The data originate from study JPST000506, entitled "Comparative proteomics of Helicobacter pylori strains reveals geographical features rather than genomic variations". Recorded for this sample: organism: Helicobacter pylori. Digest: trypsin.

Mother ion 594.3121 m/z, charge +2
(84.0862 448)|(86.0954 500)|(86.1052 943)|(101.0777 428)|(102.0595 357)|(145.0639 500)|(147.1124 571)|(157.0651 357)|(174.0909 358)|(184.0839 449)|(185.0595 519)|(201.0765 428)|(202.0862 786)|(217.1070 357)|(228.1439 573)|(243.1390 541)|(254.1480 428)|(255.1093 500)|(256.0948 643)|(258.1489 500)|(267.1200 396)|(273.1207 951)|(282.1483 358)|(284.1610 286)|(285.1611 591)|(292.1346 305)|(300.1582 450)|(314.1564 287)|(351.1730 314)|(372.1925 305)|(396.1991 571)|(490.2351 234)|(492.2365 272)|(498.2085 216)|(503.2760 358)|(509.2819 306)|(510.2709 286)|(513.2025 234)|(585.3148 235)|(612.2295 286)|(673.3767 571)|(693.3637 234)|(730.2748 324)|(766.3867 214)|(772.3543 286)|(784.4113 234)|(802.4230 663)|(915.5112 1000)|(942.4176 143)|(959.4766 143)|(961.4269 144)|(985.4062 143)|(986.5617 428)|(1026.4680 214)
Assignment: NSALEGINLEK (prob. 0.99)
Chemical formula: C50H86N14O19
Calculated mass: 1186.6194 Da
Error: -8.2 ppm
Intensity explained: 44%
Stretches of unproven order: N1-S2, G6-I7, N8-E10
Assignments: 915.51 (y8), 273.12 (b3), 202.09 (b2), 802.42 (y7), 256.09 (b3-17), 147.11 (y1), 673.38 (y6), 185.06 (b2-17), 86.10 (immonium L/I), 255.11 (b3-18), 258.15 (y2-18), 300.16 (LEG internal), 986.56 (y9), 174.09 (a2), 282.15 (LEG-18 internal), 503.28 (y4), 585.31 (p-18^2+), 784.41 (y7-18), 498.21 (b5-17)